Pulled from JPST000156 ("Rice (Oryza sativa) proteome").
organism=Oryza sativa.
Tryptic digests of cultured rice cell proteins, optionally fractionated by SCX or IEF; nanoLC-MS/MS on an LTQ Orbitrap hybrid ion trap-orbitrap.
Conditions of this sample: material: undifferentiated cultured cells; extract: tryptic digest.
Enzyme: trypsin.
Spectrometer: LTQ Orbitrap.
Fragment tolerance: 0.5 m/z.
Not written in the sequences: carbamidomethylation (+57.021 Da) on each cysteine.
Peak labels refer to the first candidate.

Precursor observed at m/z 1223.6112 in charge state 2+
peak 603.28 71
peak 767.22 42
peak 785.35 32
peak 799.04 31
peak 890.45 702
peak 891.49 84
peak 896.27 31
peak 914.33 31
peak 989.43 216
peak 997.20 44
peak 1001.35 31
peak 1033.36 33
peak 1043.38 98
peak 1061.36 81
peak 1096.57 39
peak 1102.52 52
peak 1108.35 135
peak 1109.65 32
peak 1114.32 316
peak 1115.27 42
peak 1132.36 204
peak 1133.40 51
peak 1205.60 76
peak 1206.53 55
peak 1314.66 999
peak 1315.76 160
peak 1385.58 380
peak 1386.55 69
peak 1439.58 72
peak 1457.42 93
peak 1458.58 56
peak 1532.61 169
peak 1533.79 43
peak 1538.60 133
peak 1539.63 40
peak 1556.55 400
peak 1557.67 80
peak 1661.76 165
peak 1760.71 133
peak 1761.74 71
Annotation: y12 at 1314.66, y8 at 890.45, b15 at 1556.55, y13 at 1385.58, b11-H2O at 1114.32, y9 at 989.43, b11 at 1132.36, y14 at 1532.61, y15 at 1661.76, y12 isotope at 1315.76, b15-H2O at 1538.60, y16 at 1760.71, b10-H2O at 1043.38, b14 at 1457.42, y8 isotope at 891.49, b10 at 1061.36, b15 isotope at 1557.67, b14-H2O at 1439.58, y16 isotope at 1761.74, y13 isotope at 1386.55, b14 isotope at 1458.58, y10 at 1102.52, b11 isotope at 1133.40, y14 isotope at 1533.79, b11-H2O isotope at 1115.27, b8-H2O at 767.22, b15-H2O isotope at 1539.63, a10 at 1033.36, b8 at 785.35, b9-H2O at 896.27, b9 at 914.33
Assignment: LGSEVTVVEFAPDIVPSMDGEVR [probable, 90%]
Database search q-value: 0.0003; Protein match: Dihydrolipoyl dehydrogenase (Os01g0328700, A0A9K3Y894); Protein positions: 232-254; Order not shown by the fragments: L1-V7, P12-D13, P16-R23